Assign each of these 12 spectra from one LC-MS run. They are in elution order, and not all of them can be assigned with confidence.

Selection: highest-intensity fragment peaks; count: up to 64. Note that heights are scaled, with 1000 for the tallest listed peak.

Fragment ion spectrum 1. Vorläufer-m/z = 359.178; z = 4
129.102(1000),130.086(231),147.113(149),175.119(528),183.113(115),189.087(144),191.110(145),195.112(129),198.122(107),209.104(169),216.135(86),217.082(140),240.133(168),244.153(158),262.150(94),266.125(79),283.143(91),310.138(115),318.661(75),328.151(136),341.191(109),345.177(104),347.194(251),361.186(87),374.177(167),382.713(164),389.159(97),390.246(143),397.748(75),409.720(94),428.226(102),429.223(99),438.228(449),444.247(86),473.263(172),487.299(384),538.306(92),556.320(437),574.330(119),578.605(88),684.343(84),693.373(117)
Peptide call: KSEVQAHS[+79.9663]PSRK [near certain]
Molecular formula: C56H97N20O22P
Neutral mass: 1432.683 Da
Peak assignments: 147.11 y1 +K, 390.25 y3 +SR, 487.30 y4 +P, 244.15 y4²⁺, 216.14 b2 +KS, 345.18 b3 +E, 444.25 b4 +V, 129.10 y1-H2O, 130.09 y1-NH3, 556.32 y5-H3PO4, 693.37 y6-H3PO4, 347.19 y6-H3PO4²⁺, 382.71 y7-H3PO4²⁺, 198.12 b2-H2O, 328.15 b3-NH3, 341.19 internal-PSR

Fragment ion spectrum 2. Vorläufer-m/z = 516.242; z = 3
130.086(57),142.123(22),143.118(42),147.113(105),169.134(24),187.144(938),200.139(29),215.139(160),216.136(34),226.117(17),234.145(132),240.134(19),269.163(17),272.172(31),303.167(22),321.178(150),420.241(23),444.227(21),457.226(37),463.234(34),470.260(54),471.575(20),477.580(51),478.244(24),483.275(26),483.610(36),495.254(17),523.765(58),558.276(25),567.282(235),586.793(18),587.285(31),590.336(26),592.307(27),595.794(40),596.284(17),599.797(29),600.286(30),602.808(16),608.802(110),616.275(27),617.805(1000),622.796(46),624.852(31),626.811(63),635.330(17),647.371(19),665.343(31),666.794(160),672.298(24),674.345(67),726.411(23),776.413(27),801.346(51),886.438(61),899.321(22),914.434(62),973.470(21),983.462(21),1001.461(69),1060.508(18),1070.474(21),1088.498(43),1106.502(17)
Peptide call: TLTSGS[+79.9663]RESNISSK [likely]; alternatively TLTSGSRES[+79.9663]NISSK [long shot]
Positional isomers that this scan does not fully resolve.
Neutral mass: 1545.704 Da
Peak assignments (best match): 147.11 y1 +K, 234.15 y2 +S, 321.18 y3 +S, 616.28 y11²⁺, 666.79 y12²⁺ +T, 215.14 b2 +TL, 130.09 y1-NH3, 216.14 y2-H2O, 303.17 y3-H2O, 495.25 y9-H3PO4²⁺, 523.77 y10-H3PO4²⁺, 567.28 y11-H3PO4²⁺, 617.81 y12-H3PO4²⁺, 674.35 y13-H3PO4²⁺, 187.14 a2

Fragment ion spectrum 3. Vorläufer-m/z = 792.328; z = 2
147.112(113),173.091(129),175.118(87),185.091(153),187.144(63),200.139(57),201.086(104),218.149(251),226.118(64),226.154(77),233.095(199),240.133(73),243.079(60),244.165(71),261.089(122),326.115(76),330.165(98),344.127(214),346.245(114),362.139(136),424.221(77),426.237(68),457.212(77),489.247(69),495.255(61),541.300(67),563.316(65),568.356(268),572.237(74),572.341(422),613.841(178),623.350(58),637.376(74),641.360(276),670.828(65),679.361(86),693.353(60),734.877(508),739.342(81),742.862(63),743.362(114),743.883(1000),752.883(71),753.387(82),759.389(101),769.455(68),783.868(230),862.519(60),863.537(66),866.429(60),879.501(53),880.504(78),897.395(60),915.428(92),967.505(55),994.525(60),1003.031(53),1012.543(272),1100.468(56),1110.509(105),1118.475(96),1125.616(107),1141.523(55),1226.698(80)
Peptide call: TASEGSEAET[+79.9663]PEAPK [likely]; alternatively TASEGS[+79.9663]EAETPEAPK [long shot]; alternatively TAS[+79.9663]EGSEAETPEAPK [long shot]
Positional isomers that this scan does not fully resolve.
Neutral mass: 1582.641 Da
Peak assignments (best match): 147.11 y1 +K, 244.17 y2 +P, 541.30 y5 +PEA, 173.09 b2 +TA, 226.15 y2-H2O, 426.24 y4-H2O, 753.39 y7-H3PO4

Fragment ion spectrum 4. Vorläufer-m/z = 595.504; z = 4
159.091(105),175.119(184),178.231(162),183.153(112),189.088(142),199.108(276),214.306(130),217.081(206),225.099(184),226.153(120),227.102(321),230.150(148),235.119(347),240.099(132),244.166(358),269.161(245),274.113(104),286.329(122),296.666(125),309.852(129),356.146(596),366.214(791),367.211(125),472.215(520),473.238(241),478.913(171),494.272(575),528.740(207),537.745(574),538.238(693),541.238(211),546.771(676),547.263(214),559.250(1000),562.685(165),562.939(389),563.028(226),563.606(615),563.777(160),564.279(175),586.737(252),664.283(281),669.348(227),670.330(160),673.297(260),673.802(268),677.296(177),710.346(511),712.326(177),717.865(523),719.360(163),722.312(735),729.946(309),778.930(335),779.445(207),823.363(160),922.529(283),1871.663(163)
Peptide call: RAEDSYTSQHTS[+79.9663]PESEGAPHL [toss-up]; alternatively RAEDSYTS[+79.9663]QHTSPESEGAPHL [long shot]; alternatively RAEDSYTSQHT[+79.9663]SPESEGAPHL [long shot]
Positional isomers that this scan does not fully resolve.
Neutral mass: 2377.987 Da
Peak assignments (best match): 269.16 y2 +HL, 366.21 y3 +P, 494.27 y5 +GA, 710.35 y7 +SE, 472.22 b4, 559.25 b5 +S, 722.31 b6 +Y, 823.36 b7 +T, 541.24 b5-H2O, 673.30 b12-H3PO4²⁺, 673.80 b12-H3PO4²⁺ M+1

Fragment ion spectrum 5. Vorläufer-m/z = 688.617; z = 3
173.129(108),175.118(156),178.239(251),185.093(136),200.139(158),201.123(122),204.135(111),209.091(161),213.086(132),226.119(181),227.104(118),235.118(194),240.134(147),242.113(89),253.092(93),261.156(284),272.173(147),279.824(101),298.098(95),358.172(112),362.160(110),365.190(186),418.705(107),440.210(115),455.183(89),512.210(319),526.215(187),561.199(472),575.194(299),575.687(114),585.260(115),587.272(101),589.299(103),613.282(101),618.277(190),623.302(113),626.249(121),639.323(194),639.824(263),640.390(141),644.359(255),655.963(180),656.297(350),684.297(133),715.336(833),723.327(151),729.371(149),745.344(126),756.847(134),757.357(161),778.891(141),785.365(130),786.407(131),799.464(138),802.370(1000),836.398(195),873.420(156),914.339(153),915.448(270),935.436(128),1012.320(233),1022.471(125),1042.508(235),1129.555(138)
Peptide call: LGC[+57.0215]HS[+79.9663]FDDHLSPNQDGGK [very likely]
Molecular formula: C82H123N26O33PS
Neutral mass: 2062.829 Da
Peak assignments: 204.14 y2 +GK, 261.16 y3 +G, 618.28 y6 +NQD, 715.34 y7 +P, 358.17 y7²⁺, 802.37 y8 +S, 915.45 y9 +L, 1012.32 b8, 575.19 b9²⁺ +H, 684.30 b6-H3PO4, 914.34 b8-H3PO4, 655.96 precursor-H3PO4³⁺, 512.21 internal-PNQDG, 656.30 precursor-H3PO4³⁺ M+1

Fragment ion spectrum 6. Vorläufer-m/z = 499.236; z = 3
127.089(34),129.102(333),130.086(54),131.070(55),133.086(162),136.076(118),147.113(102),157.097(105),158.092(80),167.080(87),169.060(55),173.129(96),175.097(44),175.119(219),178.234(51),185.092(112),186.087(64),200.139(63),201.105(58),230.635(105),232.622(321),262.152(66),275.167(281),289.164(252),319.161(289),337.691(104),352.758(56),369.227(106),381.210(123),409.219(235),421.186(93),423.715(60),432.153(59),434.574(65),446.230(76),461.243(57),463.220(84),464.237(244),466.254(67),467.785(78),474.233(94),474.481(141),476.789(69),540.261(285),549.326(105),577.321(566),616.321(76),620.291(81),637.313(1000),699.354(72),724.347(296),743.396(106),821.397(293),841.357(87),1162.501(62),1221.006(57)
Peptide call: HRTS[+79.9663]LPSPMFSR [likely]; alternatively HRT[+79.9663]SLPSPMFSR [long shot]
Positional isomers that this scan does not fully resolve.
Neutral mass: 1494.686 Da
Peak assignments (best match): 175.12 y1 +R, 262.15 y2 +S, 409.22 y3 +F, 540.26 y4 +M, 637.31 y5 +P, 319.16 y5²⁺, 724.35 y6 +S, 821.40 y7 +P, 158.09 y1-NH3, 620.29 y5-NH3, 464.24 b4-H3PO4, 232.62 b4-H3PO4²⁺, 577.32 b5-H3PO4, 289.16 b5-H3PO4²⁺, 337.69 b6-H3PO4²⁺, 381.21 b7-H3PO4²⁺, 421.19 b7-H2O²⁺, 157.10 internal-PS-CO, 167.08 internal-PS-H2O, 185.09 internal-PS

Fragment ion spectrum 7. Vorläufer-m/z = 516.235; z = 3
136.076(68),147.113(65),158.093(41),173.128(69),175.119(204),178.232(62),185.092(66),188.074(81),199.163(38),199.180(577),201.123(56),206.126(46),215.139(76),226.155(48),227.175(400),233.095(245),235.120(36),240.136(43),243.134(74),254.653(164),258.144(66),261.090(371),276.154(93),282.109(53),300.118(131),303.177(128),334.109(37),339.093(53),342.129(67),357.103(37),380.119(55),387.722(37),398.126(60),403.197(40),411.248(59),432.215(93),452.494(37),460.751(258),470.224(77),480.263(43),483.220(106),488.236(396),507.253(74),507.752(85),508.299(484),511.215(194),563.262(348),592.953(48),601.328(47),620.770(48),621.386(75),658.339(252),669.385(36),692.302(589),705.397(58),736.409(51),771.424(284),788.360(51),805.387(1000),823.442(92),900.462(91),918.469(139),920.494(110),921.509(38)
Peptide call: SSDS[+79.9663]GLPSDIPHVR [long shot]; alternatively SS[+79.9663]DSGLPSDIPHVR [long shot]; alternatively S[+79.9663]SDSGLPSDIPHVR [long shot]
Positional isomers that this scan does not fully resolve.
Neutral mass: 1545.683 Da
Peak assignments (best match): 175.12 y1 +R, 411.25 y3 +HV, 206.13 y3²⁺, 508.30 y4 +P, 254.65 y4²⁺, 621.39 y5 +I, 736.41 y6 +D, 823.44 y7 +S, 920.49 y8 +P, 460.75 y8²⁺, 158.09 y1-NH3
Probably mixed in: LLIEMEQR (2+), giving 227.18 b2, 303.18 y2, 563.26 y4, 692.30 y5, 805.39 y6, 918.47 y7

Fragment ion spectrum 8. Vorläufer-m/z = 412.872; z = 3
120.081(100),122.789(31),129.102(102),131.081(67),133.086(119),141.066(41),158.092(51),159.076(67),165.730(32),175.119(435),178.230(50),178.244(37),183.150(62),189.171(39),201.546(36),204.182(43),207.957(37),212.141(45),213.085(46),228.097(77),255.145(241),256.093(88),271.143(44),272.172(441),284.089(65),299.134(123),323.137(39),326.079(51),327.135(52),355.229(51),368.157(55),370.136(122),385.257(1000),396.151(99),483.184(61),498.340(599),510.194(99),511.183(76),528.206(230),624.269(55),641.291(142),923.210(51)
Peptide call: SAS[+79.9663]ADNLILPR [likely]; alternatively S[+79.9663]ASADNLILPR [long shot]
Positional isomers that this scan does not fully resolve.
Neutral mass: 1235.594 Da
Peak assignments (best match): 175.12 y1 +R, 272.17 y2 +P, 385.26 y3 +L, 498.34 y4 +I, 159.08 b2 +SA, 158.09 y1-NH3, 255.15 y2-NH3, 141.07 b2-H2O, 228.10 b3-H3PO4, 299.13 b4-H3PO4, 528.21 b6-H3PO4, 641.29 b7-H3PO4, 131.08 a2

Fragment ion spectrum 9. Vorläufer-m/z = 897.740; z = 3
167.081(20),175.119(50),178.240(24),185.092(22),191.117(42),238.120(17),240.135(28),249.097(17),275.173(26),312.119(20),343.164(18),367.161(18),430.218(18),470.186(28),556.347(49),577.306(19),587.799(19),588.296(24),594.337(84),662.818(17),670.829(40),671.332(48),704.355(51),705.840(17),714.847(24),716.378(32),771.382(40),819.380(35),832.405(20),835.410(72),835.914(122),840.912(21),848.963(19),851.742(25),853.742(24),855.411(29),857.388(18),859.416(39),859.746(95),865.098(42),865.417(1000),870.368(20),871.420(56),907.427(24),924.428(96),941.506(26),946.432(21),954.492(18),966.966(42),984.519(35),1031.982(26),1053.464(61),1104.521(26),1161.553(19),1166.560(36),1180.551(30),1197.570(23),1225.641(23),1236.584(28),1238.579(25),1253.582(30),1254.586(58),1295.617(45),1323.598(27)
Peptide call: AFTGREFDELSPS[+79.9663]AQRDAC[+57.0215]LNAR [very likely]
Molecular formula: C109H172N35O41PS
Neutral mass: 2690.198 Da
Peak assignments: 175.12 y1 +R, 704.36 y6, 819.38 y7 +D, 587.80 y10²⁺ +AQR, 924.43 b8, 1053.46 b9 +E, 1166.56 b10 +L, 1253.58 b11 +S, 670.83 y12-H3PO4²⁺, 835.41 y15-H3PO4²⁺, 191.12 a2, 588.30 y10²⁺ M+1, 671.33 y12-H3PO4²⁺ M+1, 835.91 y15-H3PO4²⁺ M+1

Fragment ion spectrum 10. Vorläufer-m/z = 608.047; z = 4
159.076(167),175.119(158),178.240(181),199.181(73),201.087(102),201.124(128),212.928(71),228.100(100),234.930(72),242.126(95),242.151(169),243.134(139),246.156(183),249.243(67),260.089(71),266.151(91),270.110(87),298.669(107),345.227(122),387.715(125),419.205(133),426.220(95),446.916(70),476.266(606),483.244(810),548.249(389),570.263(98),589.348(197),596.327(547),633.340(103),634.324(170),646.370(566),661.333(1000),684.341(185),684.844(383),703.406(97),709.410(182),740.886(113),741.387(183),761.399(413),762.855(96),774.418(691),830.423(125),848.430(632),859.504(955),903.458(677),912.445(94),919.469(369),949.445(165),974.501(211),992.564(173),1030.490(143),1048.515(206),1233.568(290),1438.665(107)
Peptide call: SASAEAANEIHY[+79.9663]IPSVLIGGHGR [toss-up]; alternatively SAS[+79.9663]AEAANEIHYIPSVLIGGHGR [long shot]
Positional isomers that this scan does not fully resolve.
Neutral mass: 2428.159 Da
Peak assignments (best match): 175.12 y1 +R, 426.22 y4 +GHG, 483.24 y5 +G, 242.13 y5²⁺, 596.33 y6 +I, 298.67 y6²⁺, 709.41 y7 +L, 992.56 y10 +PSV, 159.08 b2 +SA, 912.45 y16-H2O²⁺, 1048.52 y19-NH3²⁺, 228.10 b3-H2O
Probably mixed in: RFDEILEASDGIMVAR (3+), giving 246.16 y2, 345.23 y3, 419.21 b3, 476.27 y4, 548.25 b4, 589.35 y5, 646.37 y6, 661.33 b5, 761.40 y7, 774.42 b6, 848.43 y8, 903.46 b7, 919.47 y9, 974.50 b8, 1233.57 b11

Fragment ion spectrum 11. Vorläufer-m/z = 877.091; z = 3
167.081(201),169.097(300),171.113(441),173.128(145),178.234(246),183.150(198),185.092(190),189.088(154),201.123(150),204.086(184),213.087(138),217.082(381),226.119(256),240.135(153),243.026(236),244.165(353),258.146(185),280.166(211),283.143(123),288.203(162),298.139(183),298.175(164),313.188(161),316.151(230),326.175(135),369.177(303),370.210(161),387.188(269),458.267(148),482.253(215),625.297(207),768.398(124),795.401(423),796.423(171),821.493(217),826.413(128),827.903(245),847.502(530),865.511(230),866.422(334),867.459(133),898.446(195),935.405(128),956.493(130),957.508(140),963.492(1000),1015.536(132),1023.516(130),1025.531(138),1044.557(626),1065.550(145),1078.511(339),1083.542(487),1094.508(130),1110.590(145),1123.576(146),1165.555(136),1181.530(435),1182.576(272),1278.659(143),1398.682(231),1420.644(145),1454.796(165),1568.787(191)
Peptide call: AVSEVS[+79.9663]INRSLDSLDPAGLLTS[+79.9663]PK [toss-up]; alternatively AVSEVSINRS[+79.9663]LDSLDPAGLLTS[+79.9663]PK [long shot]; alternatively AVSEVSINRSLDS[+79.9663]LDPAGLLTS[+79.9663]PK [long shot]
Positional isomers that this scan does not fully resolve.
Neutral mass: 2628.251 Da
Peak assignments (best match): 244.17 y2 +PK, 625.30 y5 +LTS[+79.9663], 795.40 y7 +GL, 963.49 y9 +PA, 482.25 y9²⁺, 1078.51 y10 +D, 171.11 b2 +AV, 258.15 b3 +S, 387.19 b4 +E, 313.19 y3-H3PO4, 865.51 y9-H3PO4, 1023.52 y19-H3PO4²⁺, 240.14 b3-H2O, 369.18 b4-H2O, 1025.53 b10-H3PO4, 1420.64 b13-H2O, 1568.79 b15-H3PO4, 226.12 internal-PAG, 298.14 internal-VSE-H2O, 316.15 internal-VSE

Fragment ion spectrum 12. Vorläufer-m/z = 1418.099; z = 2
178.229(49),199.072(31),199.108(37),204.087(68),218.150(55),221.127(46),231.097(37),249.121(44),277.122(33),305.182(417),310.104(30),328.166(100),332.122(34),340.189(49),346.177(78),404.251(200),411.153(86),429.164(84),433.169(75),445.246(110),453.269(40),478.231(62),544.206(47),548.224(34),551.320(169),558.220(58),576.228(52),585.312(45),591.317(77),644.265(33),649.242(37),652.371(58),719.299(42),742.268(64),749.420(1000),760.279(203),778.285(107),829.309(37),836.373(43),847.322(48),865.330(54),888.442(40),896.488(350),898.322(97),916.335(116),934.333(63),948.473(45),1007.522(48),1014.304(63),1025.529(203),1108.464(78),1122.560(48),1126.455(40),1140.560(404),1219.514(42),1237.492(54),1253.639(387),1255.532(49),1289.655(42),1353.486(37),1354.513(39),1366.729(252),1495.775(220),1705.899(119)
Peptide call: ES[+79.9663]ETFSDSS[+79.9663]PIEIIDEFPTFVSAK [long shot]; alternatively ESETFSDS[+79.9663]S[+79.9663]PIEIIDEFPTFVSAK [long shot]; alternatively ESET[+79.9663]FSDSS[+79.9663]PIEIIDEFPTFVSAK [long shot]; alternatively ESETFS[+79.9663]DSS[+79.9663]PIEIIDEFPTFVSAK [long shot]
Positional isomers that this scan does not fully resolve.
Neutral mass: 2834.183 Da
Peak assignments (best match): 218.15 y2 +AK, 305.18 y3 +S, 404.25 y4 +V, 551.32 y5 +F, 652.37 y6 +T, 749.42 y7 +P, 896.49 y8 +F, 1025.53 y9 +E, 1140.56 y10 +D, 1253.64 y11 +I, 1366.73 y12 +I, 1495.78 y13 +E, 1705.90 y15 +PI, 1007.52 y9-H2O, 199.07 b2-H3PO4, 429.16 b4-H3PO4, 576.23 b5-H3PO4, 778.29 b7-H3PO4, 865.33 b8-H3PO4, 199.11 internal-PT, 221.13 internal-TF-CO, 231.10 internal-ET, 249.12 internal-TF, 328.17 internal-FPT-H2O, 340.19 internal-PIE, 346.18 internal-FPT, 445.25 internal-PTFV, 453.27 internal-PIEI

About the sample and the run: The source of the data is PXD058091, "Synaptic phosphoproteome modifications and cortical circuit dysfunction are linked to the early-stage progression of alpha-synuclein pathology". Species of origin: Mus musculus. Experimental condition: strain: C57; material: sensorimotor cortex homogenate; treatment: monomeric alpha-synuclein (control); time: 3 months post-injection; extract: phosphopeptide enrichment (PolyMAC). The proteins had been digested by trypsin. The peptide ions were fragmented by HCD; the mass spectrometer was Orbitrap Fusion Lumos.